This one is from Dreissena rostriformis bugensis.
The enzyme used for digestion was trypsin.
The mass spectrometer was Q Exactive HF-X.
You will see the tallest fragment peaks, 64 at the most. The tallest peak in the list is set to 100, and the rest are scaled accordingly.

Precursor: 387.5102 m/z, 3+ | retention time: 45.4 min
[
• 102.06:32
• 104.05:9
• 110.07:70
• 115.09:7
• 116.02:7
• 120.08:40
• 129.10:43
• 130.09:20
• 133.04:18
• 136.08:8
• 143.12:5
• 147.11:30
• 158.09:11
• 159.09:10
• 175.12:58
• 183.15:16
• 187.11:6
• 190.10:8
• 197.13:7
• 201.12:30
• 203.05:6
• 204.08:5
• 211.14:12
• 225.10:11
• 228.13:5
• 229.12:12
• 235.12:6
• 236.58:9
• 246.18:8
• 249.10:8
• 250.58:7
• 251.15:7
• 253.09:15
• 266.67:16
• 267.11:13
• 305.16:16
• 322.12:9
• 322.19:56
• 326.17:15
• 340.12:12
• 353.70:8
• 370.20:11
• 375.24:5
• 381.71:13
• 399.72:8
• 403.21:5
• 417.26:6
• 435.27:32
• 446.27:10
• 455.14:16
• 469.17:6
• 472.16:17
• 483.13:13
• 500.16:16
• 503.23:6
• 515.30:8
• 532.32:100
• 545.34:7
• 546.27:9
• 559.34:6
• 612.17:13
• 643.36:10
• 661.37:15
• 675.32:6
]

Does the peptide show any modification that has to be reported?
Yes. The peptide carries the following: carbamidomethylation on C1.

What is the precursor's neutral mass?
In daltons, 1159.509, from (m/z − 1.00728) × 3.

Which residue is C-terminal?
The residue is arginine (R).

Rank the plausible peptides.
C(cam)SDHEPLFR
Certainty: very high, 99%

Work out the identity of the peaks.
{"y1 +R": 175.12, "y2 +F": 322.19, "y3 +L": 435.27, "y4 +P": 532.32, "y4(2+)": 266.67, "y5 +E": 661.37, "y6(2+) +H": 399.72, "b4": 500.16, "b4(2+)": 250.58, "y1-NH3": 158.09, "y2-NH3": 305.16, "y3-H2O": 417.26, "y4-NH3": 515.30, "y5-H2O": 643.36, "a1": 133.04, "a4": 472.16, "int PL-CO": 183.15, "int PL": 211.14, "int DH-CO": 225.10, "int HE-H2O": 249.10, "int DH": 253.09, "int HE": 267.11, "int SDH": 340.12, "int SDHE": 469.17, "imm E": 102.06, "imm H": 110.07, "imm F": 120.08}

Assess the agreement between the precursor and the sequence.
The calculated value is m/z 387.5100, and the resulting error is +0.6 ppm.

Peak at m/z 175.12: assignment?
m/z 175.12 is identified as y1, representing the last residue (R), charge 1+.

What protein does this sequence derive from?
Xaa-Pro dipeptidase (DPMN_175637, A0A9D4IG83, Dreissena polymorpha), residues 59 to 67.

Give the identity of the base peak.
mz=532.32; ion=y4; description=the last 4 residues (PLFR), charge 1+